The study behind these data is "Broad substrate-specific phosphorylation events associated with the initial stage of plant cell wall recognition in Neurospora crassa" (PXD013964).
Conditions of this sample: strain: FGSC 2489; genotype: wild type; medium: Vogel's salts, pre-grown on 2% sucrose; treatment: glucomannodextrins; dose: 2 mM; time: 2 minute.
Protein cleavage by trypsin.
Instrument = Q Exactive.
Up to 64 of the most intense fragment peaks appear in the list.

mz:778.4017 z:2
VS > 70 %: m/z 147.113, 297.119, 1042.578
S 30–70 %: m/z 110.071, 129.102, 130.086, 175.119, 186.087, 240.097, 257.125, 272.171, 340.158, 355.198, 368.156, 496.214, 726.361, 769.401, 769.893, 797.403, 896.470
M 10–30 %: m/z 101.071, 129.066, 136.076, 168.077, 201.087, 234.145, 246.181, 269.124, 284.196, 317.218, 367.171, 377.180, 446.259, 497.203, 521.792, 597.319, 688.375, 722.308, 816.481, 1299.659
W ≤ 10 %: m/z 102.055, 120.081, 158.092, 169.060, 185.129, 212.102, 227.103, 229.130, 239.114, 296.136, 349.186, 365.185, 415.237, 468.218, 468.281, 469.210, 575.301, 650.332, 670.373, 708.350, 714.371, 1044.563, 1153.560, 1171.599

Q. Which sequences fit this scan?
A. QGAGAEPEKLEEAVK
Confidence: firm
Next best: none found

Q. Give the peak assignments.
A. 101.071 is a1 | 102.055 is immonium E | 129.066 is GA internal | 129.102 is y1-H2O | 130.086 is y1-NH3 | 147.113 is y1 | 158.092 is a2 | 168.077 is b2-H2O | 169.060 is b2-NH3 | 186.087 is b2 | 201.087 is AE internal | 227.103 is EP internal | 229.130 is a3 | 239.114 is b3-H2O | 240.097 is b3-NH3 | 246.181 is y2 | 257.125 is b3 | 296.136 is b4-H2O | 297.119 is b4-NH3 | 317.218 is y3 | 355.198 is PEK internal | 367.171 is b5-H2O | 368.156 is b5-NH3 | 446.259 is y4 | 468.281 is PEKL internal | 496.214 is b6-H2O | 497.203 is b6-NH3 | 521.792 is y9++ | 575.301 is y5 | 597.319 is PEKLE internal | 650.332 is y12++ | 670.373 is y6-H2O | 688.375 is y6 | 714.371 is y14++ | 722.308 is b8-H2O | 726.361 is PEKLEE internal | 769.401 is parent-H2O++ | 769.893 is parent-NH3++ | 816.481 is y7 | 1042.578 is y9 | 1299.659 is y12

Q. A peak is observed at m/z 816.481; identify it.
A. The signal at m/z 816.481 is annotated y7: the last 7 residues (KLEEAVK), charge 1+.